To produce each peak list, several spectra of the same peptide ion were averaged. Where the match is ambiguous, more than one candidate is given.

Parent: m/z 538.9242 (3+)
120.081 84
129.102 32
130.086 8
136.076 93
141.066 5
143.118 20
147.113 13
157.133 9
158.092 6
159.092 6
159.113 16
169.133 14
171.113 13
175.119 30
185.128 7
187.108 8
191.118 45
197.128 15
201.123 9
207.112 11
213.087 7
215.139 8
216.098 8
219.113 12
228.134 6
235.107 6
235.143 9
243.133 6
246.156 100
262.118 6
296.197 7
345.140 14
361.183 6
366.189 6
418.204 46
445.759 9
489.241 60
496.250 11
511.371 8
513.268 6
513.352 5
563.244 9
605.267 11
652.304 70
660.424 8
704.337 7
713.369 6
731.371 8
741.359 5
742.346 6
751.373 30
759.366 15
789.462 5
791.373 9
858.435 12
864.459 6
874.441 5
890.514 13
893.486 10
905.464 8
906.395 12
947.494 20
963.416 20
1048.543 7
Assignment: AFNEMT[Carbamidomethyl]LVYAGDAR
Assignment confidence: 0.99
Formula: C70H107N19O23S
Theoretical neutral mass: 1613.7508 Da
Intensity explained: 56%
Stretches of unproven order: A1-F2, N3-T6
Peak labels:
120.081 84 immonium F
129.102 32 n/a
130.086 8 n/a
136.076 93 immonium Y
141.066 5 n/a
143.118 20 n/a
147.113 13 n/a
157.133 9 n/a
158.092 6 y1-NH3+
159.092 6 n/a
159.113 16 n/a
169.133 14 n/a
171.113 13 n/a
175.119 30 y1+
185.128 7 n/a
187.108 8 n/a
191.118 45 a2+
197.128 15 n/a
201.123 9 n/a
207.112 11 internal YA-CO
213.087 7 n/a
215.139 8 n/a
216.098 8 n/a
219.113 12 b2+
228.134 6 n/a
235.107 6 internal YA
235.143 9 n/a
243.133 6 n/a
246.156 100 y2+
262.118 6 internal FN
296.197 7 n/a
345.140 14 n/a
361.183 6 y3+
366.189 6 n/a
418.204 46 y4+
445.759 9 n/a
489.241 60 y5+
496.250 11 n/a
511.371 8 n/a
513.268 6 n/a
513.352 5 n/a
563.244 9 n/a
605.267 11 n/a
652.304 70 y6+
660.424 8 n/a
704.337 7 n/a
713.369 6 n/a
731.371 8 n/a
741.359 5 n/a
742.346 6 n/a
751.373 30 y7+
759.366 15 n/a
789.462 5 n/a
791.373 9 n/a
858.435 12 n/a
864.459 6 y8+
874.441 5 n/a
890.514 13 n/a
893.486 10 n/a
905.464 8 n/a
906.395 12 n/a
947.494 20 n/a
963.416 20 n/a
1048.543 7 n/a

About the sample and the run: The sample was taken from Escherichia coli. Method used for fragmentation: HCD.